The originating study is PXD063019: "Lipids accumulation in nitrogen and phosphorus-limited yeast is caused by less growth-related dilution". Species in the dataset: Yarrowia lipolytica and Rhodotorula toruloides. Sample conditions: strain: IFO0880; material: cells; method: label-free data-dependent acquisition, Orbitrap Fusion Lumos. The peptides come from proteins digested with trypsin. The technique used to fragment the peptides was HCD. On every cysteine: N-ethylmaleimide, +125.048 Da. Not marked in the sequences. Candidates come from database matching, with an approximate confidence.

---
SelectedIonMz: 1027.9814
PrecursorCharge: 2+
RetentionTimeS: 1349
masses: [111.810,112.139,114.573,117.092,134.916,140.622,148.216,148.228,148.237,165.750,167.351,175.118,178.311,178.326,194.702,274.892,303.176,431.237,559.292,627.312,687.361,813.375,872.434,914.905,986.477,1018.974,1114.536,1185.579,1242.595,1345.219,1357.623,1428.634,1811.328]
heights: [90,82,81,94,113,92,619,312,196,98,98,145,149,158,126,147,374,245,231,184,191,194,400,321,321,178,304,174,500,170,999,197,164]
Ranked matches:
- LLDGGGNAN(deam)GAQNGQQQQGAR, 99%
PTMs: deamidation on N9; Molecular formula: C80H131N31O33; Theoretical neutral mass: 2053.9526 Da; Precursor error: -2.1 ppm; Share of listed intensity explained: 64%; Backbone bonds with an ion: 13 of 20; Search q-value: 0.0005; Residues whose order the peaks leave open: D3-N7, G14-Q15, G19-A20
Explained peaks:
1357.623	y13
1242.595	y12
872.434	y8
303.176	y3
986.477	y9
914.905	y19(2+)
1114.536	y10
431.237	y4
559.292	y5
1428.634	y14
813.375	b9
687.361	y6
627.312	b7
1018.974	precursor-18(2+)
1185.579	y11
175.118	y1